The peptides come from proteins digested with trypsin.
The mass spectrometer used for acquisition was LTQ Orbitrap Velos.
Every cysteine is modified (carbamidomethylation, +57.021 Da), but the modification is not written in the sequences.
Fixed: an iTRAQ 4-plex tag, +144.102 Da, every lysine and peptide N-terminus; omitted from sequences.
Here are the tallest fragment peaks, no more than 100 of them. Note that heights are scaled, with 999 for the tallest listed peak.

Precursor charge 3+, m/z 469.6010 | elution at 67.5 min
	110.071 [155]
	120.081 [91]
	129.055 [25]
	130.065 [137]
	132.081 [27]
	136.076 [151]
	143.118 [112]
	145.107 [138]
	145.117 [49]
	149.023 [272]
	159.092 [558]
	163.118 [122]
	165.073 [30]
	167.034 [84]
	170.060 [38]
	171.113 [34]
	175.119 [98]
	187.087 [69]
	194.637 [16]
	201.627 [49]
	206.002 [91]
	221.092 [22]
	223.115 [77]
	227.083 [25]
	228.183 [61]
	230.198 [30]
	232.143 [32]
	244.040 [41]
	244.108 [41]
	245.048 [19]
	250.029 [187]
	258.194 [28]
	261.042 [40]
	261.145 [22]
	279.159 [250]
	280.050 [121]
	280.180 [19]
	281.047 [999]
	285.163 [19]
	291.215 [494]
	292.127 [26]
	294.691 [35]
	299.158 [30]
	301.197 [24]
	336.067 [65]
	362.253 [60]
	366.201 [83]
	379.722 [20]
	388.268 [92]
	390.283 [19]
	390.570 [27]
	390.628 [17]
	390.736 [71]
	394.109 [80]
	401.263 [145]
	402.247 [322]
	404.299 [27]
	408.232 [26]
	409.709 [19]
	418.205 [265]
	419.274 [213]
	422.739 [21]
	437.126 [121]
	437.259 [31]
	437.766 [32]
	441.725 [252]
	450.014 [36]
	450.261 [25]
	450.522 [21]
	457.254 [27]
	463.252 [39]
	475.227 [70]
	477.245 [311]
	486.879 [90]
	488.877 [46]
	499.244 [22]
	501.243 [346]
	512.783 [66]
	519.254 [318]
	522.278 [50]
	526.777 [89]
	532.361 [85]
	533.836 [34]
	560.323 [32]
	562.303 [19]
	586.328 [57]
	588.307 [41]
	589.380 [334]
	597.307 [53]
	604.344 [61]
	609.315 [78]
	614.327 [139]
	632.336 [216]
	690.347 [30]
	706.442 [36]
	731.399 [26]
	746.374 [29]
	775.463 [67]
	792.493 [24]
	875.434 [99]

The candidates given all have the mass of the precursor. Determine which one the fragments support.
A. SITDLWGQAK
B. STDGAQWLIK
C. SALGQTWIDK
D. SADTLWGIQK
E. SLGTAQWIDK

Candidate D. Matched fragment ions of the b and y series: 3 for A, 3 for B, 2 for C, 10 for D and 3 for E.

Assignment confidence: 0.99
Marked peaks: 291.215 y1 +K, 419.274 y2 +Q, 532.361 y3 +I, 589.380 y4 +G, 775.463 y5 +W, 232.143 b1 +S, 418.205 b3 +AD, 519.254 b4 +T, 632.336 b5 +L, 875.434 b7 +WG, 401.263 y2-18, 402.247 y2-17, 201.627 y2-17^2, 379.722 y5-17^2, 285.163 b2-18, 501.243 b4-18, 614.327 b5-18, 604.344 a5, 159.092 Imm-W, 145.107 whole tag